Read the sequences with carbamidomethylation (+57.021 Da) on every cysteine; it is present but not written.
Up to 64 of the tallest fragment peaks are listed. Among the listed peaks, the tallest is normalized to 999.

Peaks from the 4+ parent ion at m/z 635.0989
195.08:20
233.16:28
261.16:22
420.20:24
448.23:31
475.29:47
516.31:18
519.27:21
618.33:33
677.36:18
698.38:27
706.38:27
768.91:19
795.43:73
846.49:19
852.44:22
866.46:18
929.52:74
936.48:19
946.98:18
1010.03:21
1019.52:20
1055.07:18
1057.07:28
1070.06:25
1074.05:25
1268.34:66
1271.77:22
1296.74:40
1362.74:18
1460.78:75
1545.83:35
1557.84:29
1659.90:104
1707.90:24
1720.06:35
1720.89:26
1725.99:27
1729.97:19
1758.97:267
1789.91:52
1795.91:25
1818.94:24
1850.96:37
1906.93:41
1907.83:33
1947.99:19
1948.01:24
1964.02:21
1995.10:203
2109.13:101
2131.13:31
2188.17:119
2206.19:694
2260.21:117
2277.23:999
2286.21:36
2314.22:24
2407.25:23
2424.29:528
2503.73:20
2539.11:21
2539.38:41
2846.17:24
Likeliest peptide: IFAPNHVVAKSRFWYFVSQLK
Confidence: very high, 99%
Precursor error: -3.1 ppm | Explained intensity: 72% | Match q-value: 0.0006 | From protein: Large ribosomal subunit protein eL20 (Rpl18a, P62717) | Protein's organism: Mus musculus | Neutral mass: 2536.366 Da
Labelled peaks:
2277.23 y19
2206.19 y18
2424.29 y20
1758.97 y14
1995.10 y16
2188.17 y18-H2O
1659.90 y13
2109.13 y17
1460.78 y11
929.52 y15^2
475.29 y4
618.33 internal-PNHVVA
448.23 internal-PNHV
233.16 a2
420.20 internal-APNH
2407.25 y20-NH3
261.16 b2
1964.02 b16
1055.07 y17^2

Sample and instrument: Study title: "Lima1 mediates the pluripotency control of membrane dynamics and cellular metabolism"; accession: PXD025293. Sample source (organism): Mus musculus. The sample: treatment: proximity-dependent biotinylation of Lima1 interactors; extract: anti-biotin antibody enrichment of biotinylated peptides. The sample was digested using trypsin. Measurements were performed with timsTOF Pro as the instrument. Fragment m/z values are singly charged equivalents where a charge could be assigned, and as recorded otherwise.